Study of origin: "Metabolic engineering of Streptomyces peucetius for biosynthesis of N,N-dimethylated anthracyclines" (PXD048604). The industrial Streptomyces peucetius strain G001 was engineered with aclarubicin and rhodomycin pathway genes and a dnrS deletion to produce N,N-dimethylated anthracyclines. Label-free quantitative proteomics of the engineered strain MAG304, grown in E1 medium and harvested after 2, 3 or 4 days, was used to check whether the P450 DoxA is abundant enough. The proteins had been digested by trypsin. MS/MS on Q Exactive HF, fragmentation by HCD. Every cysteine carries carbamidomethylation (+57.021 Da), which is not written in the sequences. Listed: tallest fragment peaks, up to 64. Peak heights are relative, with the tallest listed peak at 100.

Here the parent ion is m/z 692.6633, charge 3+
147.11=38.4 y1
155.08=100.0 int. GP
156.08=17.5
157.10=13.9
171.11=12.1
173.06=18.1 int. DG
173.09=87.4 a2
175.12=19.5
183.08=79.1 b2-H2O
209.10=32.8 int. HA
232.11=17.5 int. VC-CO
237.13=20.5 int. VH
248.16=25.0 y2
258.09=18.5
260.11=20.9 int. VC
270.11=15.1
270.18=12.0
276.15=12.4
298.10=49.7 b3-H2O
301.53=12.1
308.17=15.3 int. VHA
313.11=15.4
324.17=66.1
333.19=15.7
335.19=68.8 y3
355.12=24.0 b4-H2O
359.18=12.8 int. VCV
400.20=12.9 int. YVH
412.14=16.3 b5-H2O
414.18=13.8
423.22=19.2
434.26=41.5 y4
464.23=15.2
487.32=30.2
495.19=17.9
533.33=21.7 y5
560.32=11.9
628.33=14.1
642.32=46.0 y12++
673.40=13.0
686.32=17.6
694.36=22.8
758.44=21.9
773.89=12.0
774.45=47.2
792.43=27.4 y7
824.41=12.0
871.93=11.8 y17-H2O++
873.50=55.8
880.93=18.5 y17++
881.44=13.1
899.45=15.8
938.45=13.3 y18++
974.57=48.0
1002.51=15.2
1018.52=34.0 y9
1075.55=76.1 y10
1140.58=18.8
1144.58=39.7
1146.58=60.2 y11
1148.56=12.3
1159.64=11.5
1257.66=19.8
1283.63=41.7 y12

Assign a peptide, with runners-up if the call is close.
EADGGTYVHAGPEVCVVSTK
Match probability: 99%
Also possible: none